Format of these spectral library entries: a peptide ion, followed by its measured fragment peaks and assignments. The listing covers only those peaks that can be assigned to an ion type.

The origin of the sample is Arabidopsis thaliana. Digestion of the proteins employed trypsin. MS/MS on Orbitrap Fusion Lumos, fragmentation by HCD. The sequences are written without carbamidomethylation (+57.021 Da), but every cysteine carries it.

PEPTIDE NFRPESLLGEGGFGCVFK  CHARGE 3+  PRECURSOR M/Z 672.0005
120.081 / 1000 [F immonium]
129.102 / 517 [y1-18]
147.113 / 156 [y1]
197.127 / 150 [y3^2]
294.179 / 235 [y2]
610.303 / 348 [y5]
731.354 / 405 [b6]
814.384 / 162 [y7]
816.442 / 296 [a7]
826.419 / 132 [b7-18]
844.433 / 905 [b7]
871.416 / 640 [y8]
957.514 / 274 [b8]
1014.547 / 329 [b9]
1057.482 / 397 [y10]
How sure: 0.99

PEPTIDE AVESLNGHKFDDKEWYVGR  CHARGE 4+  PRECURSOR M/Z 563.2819
110.071 / 106 [H immonium]
120.081 / 367 [F immonium]
136.075 / 268 [Y immonium]
143.118 / 1000 [a2]
171.113 / 411 [b2]
175.119 / 241 [y1]
331.208 / 119 [y3]
469.245 / 150 [y7^2]
494.275 / 432 [y4]
526.760 / 130 [y8^2]
527.256 / 179 [y12^3]
597.291 / 188 [b6-17]
650.988 / 233 [y16^3]
680.352 / 594 [y5]
694.009 / 267 [y17^3]
721.858 / 120 [y11^2]
809.392 / 366 [y6]
818.900 / 158 [y13^2]
819.407 / 180 [y13^2 isotope]
How sure: 0.90